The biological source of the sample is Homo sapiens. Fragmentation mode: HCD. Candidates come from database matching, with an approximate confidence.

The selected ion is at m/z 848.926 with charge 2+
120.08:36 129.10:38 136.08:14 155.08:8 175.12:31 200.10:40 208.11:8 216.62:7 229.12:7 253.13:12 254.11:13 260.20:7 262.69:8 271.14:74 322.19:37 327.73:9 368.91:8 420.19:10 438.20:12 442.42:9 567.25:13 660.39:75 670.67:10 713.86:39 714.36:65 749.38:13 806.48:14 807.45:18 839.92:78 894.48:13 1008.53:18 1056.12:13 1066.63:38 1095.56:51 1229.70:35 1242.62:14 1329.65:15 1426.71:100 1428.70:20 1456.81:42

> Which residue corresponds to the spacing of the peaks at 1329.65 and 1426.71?
Measured gap 97.06 versus residue mass 97.05: a match to proline (P).

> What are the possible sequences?
QAAPSFSNSFPQIFR (firm, 99%)

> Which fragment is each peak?
1426.71 is y12, 839.92 is precursor-H2O++, 660.39 is y5, 271.14 is b3, 714.36 is y12++ 13C, 1095.56 is y9, 200.10 is b2, 713.86 is y12++, 322.19 is y2, 120.08 is F immonium, 175.12 is y1, 1008.53 is y8, 807.45 is y6, 1329.65 is y11, 1242.62 is y10, 254.11 is b3-NH3, 749.38 is y13++, 894.48 is y7, 253.13 is b3-H2O, 438.20 is b5-NH3

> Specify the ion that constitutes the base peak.
m/z 1426.71: y12, the last 12 residues (PSFSNSFPQIFR), charge 1+.

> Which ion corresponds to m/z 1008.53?
m/z 1008.53, ion y8, the last 8 residues (NSFPQIFR), charge 1+.

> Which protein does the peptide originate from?
Tryptophan--tRNA ligase, cytoplasmic (WARS1, P23381), residues 284 to 298.

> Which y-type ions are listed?
y1, y2, y5, y6, y7, y8, y9, y10, y11, y12 and y13.